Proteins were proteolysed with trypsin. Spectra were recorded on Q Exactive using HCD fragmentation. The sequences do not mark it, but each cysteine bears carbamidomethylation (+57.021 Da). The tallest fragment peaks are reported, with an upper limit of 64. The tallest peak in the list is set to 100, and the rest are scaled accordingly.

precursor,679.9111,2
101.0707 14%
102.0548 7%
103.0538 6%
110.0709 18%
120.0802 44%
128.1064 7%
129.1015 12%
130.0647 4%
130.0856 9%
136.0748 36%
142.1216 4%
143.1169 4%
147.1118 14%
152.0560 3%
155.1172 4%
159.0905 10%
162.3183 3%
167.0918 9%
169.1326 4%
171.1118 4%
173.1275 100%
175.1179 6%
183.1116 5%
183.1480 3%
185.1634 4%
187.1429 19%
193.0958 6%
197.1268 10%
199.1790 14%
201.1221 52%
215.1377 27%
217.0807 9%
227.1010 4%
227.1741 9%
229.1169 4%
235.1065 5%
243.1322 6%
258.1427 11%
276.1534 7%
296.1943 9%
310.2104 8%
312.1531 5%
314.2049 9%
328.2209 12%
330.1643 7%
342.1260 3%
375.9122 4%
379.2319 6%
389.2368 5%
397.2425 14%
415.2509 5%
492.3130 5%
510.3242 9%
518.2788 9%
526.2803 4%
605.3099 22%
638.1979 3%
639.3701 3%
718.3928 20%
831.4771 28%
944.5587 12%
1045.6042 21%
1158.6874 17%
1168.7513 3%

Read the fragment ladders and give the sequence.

The precursor sits at m/z 679.9111 with charge 2+, so the neutral mass is 1357.808 Da.

The y series goes from the C-terminus, and its starting value is water plus a proton (19.018):
y1 147.1118: +128.0940 = K
y2 276.1534: +129.0416 = E
y3 389.2368: +113.0834 = L/I
y4 518.2788: +129.0420 = E
y5 605.3099: +87.0311 = S
y6 718.3928: +113.0829 = L/I
y7 831.4771: +113.0843 = L/I
y8 944.5587: +113.0816 = L/I
y9 1045.6042: +101.0455 = T
y10 1158.6874: +113.0832 = L/I
Last y ion to whole peptide (MH+): 200.13 = a gap that may be L/I + S, or T + V (this step gives no order)

b ladder, starting at 1.007 for a proton, read from the N-terminus:
b2 201.1221: +200.1148 = a gap that may be L/I + S, or T + V (this step gives no order)
b3 314.2049: +113.0828 = L/I
b4 415.2509: +101.0460 = T

Result: [200.1148 Da]LTLLLSELEK, incomplete where a mass is shown. Read L as L or I.

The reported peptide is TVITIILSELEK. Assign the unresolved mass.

200.1148 Da is TV, whose residues add up to 200.116.
The whole peptide comes to 1357.807 Da, against 1357.808 measured.

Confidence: secure, 99%
Peak annotations:
m/z 102.0548: Imm-E
m/z 129.1015: y1-H2O
m/z 130.0856: y1-NH3
m/z 147.1118: y1
m/z 173.1275: a2
m/z 183.1116: b2-H2O
m/z 187.1429: int(IT-CO)
m/z 197.1268: int(IT-H2O)
m/z 199.1790: int(II-CO)
m/z 201.1221: b2
m/z 215.1377: int(IT)
m/z 217.0807: int(SE)
m/z 227.1741: int(II)
m/z 243.1322: int(EL)
m/z 258.1427: y2-H2O
m/z 276.1534: y2
m/z 296.1943: b3-H2O
m/z 310.2104: int(ITI-H2O)
m/z 312.1531: int(LSE-H2O)
m/z 314.2049: b3
m/z 328.2209: int(ITI)
m/z 330.1643: int(LSE)
m/z 389.2368: y3
m/z 397.2425: b4-H2O
m/z 415.2509: b4
m/z 510.3242: b5-H2O
m/z 518.2788: y4
m/z 605.3099: y5
m/z 718.3928: y6
m/z 831.4771: y7
m/z 944.5587: y8
m/z 1045.6042: y9
m/z 1158.6874: y10